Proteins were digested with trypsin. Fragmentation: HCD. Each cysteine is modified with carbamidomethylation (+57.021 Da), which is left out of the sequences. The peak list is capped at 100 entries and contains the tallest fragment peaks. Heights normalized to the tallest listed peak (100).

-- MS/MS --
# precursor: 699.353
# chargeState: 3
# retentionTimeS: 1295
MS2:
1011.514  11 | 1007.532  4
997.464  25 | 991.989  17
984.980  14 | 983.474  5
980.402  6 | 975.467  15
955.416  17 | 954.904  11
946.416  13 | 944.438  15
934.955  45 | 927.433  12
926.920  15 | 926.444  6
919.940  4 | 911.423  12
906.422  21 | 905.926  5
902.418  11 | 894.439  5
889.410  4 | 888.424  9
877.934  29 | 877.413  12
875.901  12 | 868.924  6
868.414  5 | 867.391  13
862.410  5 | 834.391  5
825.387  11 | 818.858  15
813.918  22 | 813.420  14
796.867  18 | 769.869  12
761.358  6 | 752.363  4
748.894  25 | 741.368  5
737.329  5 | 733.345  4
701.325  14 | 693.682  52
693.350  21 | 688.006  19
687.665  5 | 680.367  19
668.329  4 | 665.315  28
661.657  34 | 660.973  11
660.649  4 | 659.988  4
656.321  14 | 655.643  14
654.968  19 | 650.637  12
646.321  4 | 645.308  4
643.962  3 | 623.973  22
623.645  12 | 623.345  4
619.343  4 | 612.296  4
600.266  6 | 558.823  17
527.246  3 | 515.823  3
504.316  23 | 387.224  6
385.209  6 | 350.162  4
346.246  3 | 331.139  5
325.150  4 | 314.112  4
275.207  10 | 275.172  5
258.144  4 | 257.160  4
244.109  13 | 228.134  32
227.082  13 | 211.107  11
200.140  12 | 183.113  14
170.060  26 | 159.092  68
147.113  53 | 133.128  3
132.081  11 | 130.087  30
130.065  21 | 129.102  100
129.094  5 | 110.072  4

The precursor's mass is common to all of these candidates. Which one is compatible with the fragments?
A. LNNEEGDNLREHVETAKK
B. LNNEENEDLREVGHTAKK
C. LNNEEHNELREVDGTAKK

C; LNNEEHNELREVDGTAKK.

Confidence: very high
Fragment matches: imm H at 110.072; y1-H2O at 129.102; y1-NH3 at 130.087; y1 at 147.113; a2 at 200.140; b2-NH3 at 211.107; b2 at 228.134; y2 at 275.207; b3-NH3 at 325.150; y3 at 346.246; y5 at 504.316; y10(2+) at 558.823; b5 at 600.266; y6 at 619.343; y11(2+) at 623.345; y16(3+) at 623.645; y17(3+) at 661.657; y12(2+) at 680.367; p-H2O(3+) at 693.350; p-NH3(3+) at 693.682; b6 at 737.329; y13(2+) at 748.894; b13(2+) at 796.867; y14(2+) at 813.420; y14(2+) iso1 at 813.918; b14(2+) at 825.387; b15-NH3(2+) at 867.391; y15-H2O(2+) at 868.924; b15(2+) at 875.901; y15(2+) at 877.934; b16-H2O(2+) at 902.418; b16(2+) at 911.423; y16-NH3(2+) at 926.444; y16(2+) at 934.955; b17(2+) at 975.467; b8 at 980.402; y17-NH3(2+) at 983.474; y17(2+) at 991.989